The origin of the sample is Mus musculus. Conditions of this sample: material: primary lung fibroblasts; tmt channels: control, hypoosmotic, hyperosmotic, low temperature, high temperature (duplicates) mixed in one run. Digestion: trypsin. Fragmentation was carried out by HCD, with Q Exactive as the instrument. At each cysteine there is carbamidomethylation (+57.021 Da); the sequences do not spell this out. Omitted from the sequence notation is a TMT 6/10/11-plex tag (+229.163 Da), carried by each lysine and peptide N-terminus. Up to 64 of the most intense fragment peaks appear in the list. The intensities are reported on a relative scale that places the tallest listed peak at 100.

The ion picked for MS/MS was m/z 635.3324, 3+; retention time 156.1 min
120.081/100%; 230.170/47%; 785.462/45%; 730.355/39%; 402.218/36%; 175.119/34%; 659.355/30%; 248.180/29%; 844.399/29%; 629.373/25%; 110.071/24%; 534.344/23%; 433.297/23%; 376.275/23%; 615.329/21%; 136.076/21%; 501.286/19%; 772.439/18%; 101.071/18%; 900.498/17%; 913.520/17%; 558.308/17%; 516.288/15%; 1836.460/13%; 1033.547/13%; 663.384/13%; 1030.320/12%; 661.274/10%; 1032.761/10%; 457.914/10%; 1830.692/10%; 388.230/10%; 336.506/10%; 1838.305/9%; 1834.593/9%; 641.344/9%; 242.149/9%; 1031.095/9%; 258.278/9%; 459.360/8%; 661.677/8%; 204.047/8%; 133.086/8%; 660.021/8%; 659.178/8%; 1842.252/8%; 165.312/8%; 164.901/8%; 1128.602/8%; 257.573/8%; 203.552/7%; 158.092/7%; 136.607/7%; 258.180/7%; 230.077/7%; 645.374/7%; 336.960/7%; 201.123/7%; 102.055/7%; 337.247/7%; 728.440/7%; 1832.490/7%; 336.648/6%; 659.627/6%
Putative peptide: GDVNDNFQGVLQNVR
Chance of being right: 99%
Modified residues: only the fixed ones | Calculated monoisotopic mass: 1902.9751 Da | Bond coverage: 12 of 14 | Taxon: Mus musculus | Precursor neutral mass: 1902.975 Da | Residues the ladder does not order: G1-D2, N13-V14
Peak labels:
mz,ion
120.08,Imm-F
230.17,whole tag
785.46,y_7
730.36,b_5
402.22,b_2
175.12,y_1
844.40,b_6
629.37,y_5
615.33,b_4
501.29,b_3
101.07,Imm-Q
913.52,y_8
516.29,y_4
388.23,y_3
158.09,y_1-NH3
728.44,y_6